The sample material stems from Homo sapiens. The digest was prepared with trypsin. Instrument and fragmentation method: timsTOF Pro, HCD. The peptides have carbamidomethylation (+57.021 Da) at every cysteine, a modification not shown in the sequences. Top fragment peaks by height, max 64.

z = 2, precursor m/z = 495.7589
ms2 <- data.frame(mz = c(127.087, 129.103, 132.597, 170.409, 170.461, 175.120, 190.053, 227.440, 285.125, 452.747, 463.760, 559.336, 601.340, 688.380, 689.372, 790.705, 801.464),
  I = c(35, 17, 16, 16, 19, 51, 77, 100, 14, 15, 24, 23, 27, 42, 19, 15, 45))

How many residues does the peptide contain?
7 residues.

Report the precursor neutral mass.
Subtract 1.00728 from the m/z and multiply the result by 2: 989.503 Da.

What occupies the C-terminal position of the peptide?
The residue is arginine (R).

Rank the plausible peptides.
[+42.0106]-M[+15.9949]IEQQKR, probability 98%

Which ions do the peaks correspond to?
y1 = 175.12 | y4 = 559.34 | y5 = 688.38 | y6 = 801.46 | b1 = 190.05 | b2-H2O = 285.13 | prec-CH4SO 2+ = 463.76

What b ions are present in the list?
b1.